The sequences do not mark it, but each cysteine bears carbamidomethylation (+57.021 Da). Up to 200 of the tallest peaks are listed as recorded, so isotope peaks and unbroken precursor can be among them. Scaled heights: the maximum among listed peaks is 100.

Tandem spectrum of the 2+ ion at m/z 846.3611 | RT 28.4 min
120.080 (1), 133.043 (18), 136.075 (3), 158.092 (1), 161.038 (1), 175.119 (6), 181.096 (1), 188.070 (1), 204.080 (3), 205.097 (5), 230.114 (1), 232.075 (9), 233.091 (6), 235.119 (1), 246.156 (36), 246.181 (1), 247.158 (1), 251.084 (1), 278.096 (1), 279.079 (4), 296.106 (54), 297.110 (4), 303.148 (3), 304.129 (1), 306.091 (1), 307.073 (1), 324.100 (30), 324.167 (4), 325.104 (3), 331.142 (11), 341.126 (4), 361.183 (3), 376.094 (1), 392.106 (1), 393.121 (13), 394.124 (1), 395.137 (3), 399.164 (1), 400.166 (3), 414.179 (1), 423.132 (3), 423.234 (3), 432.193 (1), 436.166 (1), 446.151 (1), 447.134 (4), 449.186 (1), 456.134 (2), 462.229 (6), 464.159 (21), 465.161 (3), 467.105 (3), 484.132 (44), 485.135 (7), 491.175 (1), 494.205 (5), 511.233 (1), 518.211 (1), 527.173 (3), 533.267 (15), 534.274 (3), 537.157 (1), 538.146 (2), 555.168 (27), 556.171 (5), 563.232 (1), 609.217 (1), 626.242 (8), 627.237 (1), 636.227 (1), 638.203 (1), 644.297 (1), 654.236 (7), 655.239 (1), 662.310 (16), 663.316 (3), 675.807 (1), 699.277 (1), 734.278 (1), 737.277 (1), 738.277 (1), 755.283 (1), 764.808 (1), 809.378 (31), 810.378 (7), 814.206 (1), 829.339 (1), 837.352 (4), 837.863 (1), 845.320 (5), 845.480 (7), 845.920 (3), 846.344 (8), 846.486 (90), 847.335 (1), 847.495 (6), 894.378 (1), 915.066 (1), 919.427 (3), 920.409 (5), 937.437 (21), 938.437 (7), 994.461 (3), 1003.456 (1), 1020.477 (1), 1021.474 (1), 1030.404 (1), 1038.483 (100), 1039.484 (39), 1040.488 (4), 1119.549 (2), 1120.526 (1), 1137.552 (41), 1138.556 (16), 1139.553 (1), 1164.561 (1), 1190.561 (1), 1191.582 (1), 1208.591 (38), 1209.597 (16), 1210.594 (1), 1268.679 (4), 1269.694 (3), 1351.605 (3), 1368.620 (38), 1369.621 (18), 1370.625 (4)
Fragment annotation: 1038.48 y9, 296.11 a2, 484.13 b3, 1137.55 y10, 1039.48 y9 iso1, 1368.62 y12, 1208.59 y11, 246.16 y2, 809.38 y7, 324.10 b2, 555.17 b4, 937.44 y8, 1369.62 y12 iso1, 133.04 a1, 662.31 y6, 1138.56 y10 iso1, 1209.60 y11 iso1, 533.27 y5, 331.14 int. CAV, 232.08 int. CA, 626.24 a5, 485.14 b3 iso1, 810.38 y7 iso1, 654.24 b5, 938.44 y8 iso1, 175.12 y1, 462.23 y4, 920.41 y8-NH3, 494.21 int. YCAV, 556.17 b4 iso1, 297.11 a2 iso1, 1040.49 y9 iso2, 837.35 p-H2O++, 1370.63 y12 iso2, 395.14 int. YCA, 361.18 y3, 136.08 immonium Y, 663.32 y6 iso1, 919.43 y8-H2O, 204.08 int. CA-CO, 527.17 a4, 1351.61 y12-NH3, 325.10 b2 iso1, 534.27 y5 iso1, 1119.55 y10-H2O, 456.13 a3, 1020.48 y9-H2O, 675.81 y12-H2O++, 1139.55 y10 iso2, 511.23 y9-NH3++, 644.30 y6-H2O, 737.28 b6-H2O, 432.19 int. CAVT, 755.28 b6, 537.16 b4-H2O, 655.24 b5 iso1, 1210.59 y11 iso2, 636.23 b5-H2O, 306.09 b2-H2O, 1021.47 y9-H2O iso1, 1120.53 y10-NH3, 1030.40 b8, 158.09 y1-NH3, 230.11 int. TQ, 247.16 y2 iso1, 120.08 immonium F
Rank 1: CYCAVTQFEATDAR
Est. probability: 0.99
Mods: only the fixed ones; Calculated monoisotopic mass: 1690.7079 Da; Error: -0.2 ppm; Backbone bonds with an ion: 12 of 13; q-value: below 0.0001; Source protein: Aminopeptidase (NEZAVI_LOCUS7688, A0A9P0MPH8); Organism: Nezara viridula

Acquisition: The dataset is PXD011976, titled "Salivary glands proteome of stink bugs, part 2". The material is from Nezara viridula. Salivary glands from four mature females dissected, crushed and sonicated in extraction buffer; reduced, alkylated, cleaned up with a 2D Clean-Up Kit, digested in solution with trypsin; LC-MS/MS on Q Exactive Plus, positive ion mode. Sample conditions: material: salivary glands; sex and stage: mature female; extract: soluble protein extract, trypsin digest. Digestion of the proteins employed trypsin. The measurements were made on Q Exactive Plus.